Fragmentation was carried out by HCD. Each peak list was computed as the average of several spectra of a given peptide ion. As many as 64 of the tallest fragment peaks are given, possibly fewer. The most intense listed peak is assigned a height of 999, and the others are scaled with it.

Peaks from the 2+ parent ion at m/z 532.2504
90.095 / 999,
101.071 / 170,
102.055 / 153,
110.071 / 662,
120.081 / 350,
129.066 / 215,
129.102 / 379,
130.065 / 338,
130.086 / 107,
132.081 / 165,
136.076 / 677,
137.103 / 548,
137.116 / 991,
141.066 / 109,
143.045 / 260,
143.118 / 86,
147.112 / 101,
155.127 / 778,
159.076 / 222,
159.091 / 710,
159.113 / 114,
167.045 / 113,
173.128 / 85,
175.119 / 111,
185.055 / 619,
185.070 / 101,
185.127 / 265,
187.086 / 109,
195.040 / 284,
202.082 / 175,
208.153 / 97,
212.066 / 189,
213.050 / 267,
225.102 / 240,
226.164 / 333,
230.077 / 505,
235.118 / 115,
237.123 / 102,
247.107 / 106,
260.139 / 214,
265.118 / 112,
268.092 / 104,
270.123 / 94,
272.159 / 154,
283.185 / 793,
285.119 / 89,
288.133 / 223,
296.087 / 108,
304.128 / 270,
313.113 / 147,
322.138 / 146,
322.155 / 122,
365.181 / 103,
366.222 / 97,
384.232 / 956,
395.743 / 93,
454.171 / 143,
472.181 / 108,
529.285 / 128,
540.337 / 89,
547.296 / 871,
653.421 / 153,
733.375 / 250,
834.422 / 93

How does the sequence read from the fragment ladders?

For precursor m/z 532.2504 and charge 2+: neutral mass 1062.486 Da.

y ladder (C-terminus first), start = water + proton (19.018):
y1 155.127: +136.109 = K(+8.01)
y2 226.164: +71.037 = A
y3 283.185: +57.021 = G
y4 384.232: +101.047 = T
y5 547.296: +163.064 = Y
y6 733.375: +186.079 = W
y7 834.422: +101.047 = T
Going from the last y ion to the whole peptide (MH+): 229.07 = a gap consistent with D + N

What the steps support is <229.07>TWYTGAK[Label:13C(6)15N(2)]; they leave the rest open.

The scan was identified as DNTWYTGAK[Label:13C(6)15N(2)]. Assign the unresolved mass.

Gap 229.07 -> DN (229.070)
Total: 1062.486 Da calculated, 1062.486 Da from the precursor.

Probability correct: 0.99
Annotation: 155.127 is y1, 226.164 is y2, 283.185 is y3, 384.232 is y4, 547.296 is y5, 733.375 is y6, 834.422 is y7, 230.077 is b2, 137.116 is y1-H2O, 208.153 is y2-H2O, 366.222 is y4-H2O, 529.285 is y5-H2O, 212.066 is b2-H2O, 213.050 is b2-NH3, 313.113 is b3-H2O, 202.082 is a2, 304.128 is int(YTG-H2O), 322.138 is int(YTG), 136.076 is Y immonium, 159.091 is W immonium